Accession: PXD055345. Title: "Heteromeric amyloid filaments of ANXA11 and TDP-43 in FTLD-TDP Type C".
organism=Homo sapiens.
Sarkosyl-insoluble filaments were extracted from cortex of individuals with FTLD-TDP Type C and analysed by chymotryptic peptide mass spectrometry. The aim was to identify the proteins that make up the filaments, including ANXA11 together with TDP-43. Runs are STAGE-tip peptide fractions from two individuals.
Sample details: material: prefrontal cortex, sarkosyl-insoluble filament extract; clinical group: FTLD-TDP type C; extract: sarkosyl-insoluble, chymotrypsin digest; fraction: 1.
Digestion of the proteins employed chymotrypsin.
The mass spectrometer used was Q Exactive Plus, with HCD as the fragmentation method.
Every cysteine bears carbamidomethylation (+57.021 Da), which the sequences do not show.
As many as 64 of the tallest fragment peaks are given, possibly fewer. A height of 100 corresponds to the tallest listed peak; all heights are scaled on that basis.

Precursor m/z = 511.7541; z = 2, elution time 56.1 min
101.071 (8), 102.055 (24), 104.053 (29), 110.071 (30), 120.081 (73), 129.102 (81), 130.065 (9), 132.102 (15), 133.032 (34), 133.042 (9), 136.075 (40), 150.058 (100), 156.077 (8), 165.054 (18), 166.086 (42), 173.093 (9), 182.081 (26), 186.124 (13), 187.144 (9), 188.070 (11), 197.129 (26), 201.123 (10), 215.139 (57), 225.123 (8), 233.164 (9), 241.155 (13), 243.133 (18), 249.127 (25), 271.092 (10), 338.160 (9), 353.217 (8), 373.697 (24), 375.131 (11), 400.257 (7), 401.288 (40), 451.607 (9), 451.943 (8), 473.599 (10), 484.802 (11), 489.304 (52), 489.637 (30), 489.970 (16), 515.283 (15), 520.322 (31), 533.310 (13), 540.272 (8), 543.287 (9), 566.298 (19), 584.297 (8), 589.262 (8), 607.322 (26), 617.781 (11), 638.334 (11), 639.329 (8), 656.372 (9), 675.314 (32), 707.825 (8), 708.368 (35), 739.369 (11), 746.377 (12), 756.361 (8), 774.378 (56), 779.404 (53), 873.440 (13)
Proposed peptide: GKLTDCVVM
Reliability: high, 99%
Modified residues: only the fixed ones
Elemental formula: C42H75N11O14S2
Monoisotopic mass: 1021.4936 Da
Explained intensity: 22%
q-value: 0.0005
From protein: Heterogeneous nuclear ribonucleoproteins A2/B1 (HNRNPA2B1, P22626)
Taxon: Homo sapiens
Precursor neutral mass: 1021.494 Da
Annotation: 150.058 [y1], 249.127 [y2], 186.124 [b2], 400.257 [b4], 515.283 [b5], 675.314 [b6], 338.160 [b6^2], 774.378 [b7], 375.131 [DCV internal], 104.053 [Imm-M], 133.042 [Imm-C(cam)]